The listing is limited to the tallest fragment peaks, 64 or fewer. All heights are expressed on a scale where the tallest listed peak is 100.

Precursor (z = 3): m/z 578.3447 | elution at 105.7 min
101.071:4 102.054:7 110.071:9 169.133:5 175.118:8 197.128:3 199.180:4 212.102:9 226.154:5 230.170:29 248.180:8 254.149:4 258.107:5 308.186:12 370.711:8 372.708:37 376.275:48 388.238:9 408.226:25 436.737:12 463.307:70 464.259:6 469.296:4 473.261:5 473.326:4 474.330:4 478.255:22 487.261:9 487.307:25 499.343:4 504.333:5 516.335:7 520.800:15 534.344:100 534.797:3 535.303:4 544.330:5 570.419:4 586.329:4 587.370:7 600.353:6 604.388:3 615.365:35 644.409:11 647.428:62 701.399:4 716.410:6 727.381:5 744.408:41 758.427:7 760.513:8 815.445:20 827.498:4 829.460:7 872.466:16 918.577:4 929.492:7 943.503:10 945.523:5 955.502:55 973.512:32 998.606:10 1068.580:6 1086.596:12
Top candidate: [TMT6plex]-GTVQEAGTLLASK[TMT6plex]
ID confidence: confident, 99%
Mods: a TMT 6/10/11-plex tag on the N-terminus and a TMT 6/10/11-plex tag on K13 | Molecular formula: C70[13C]8H135N17[15N]2O24 | Explained intensity: 67% | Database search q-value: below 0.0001 | Protein match: MYND-type domain-containing protein (ANKMY2, A0ABI7VZK3) | Residues whose order the peaks leave open: G1-T2
Peak assignments:
mz,ion
101.071,Imm-Q
102.054,Imm-E
230.170,cleaved tag
258.107,int QE
376.275,y1+
388.238,b2+
463.307,y2+
469.296,b3-H2O+
487.307,b3+
516.335,y3-H2O+
534.344,y3+
587.370,a4+
615.365,b4+
647.428,y4+
716.410,a5+
727.381,b5-NH3+
744.408,b5+
760.513,y5+
815.445,b6+
872.466,b7+
918.577,y7+
945.523,a8+
955.502,b8-H2O+
973.512,b8+
1068.580,b9-H2O+
1086.596,b9+

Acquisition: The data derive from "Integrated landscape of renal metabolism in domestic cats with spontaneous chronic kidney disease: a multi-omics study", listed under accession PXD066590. The sample was sourced from Felis catus. The sample: material: kidney cortex. Proteins were digested with trypsin. The instrument was Orbitrap Fusion Lumos.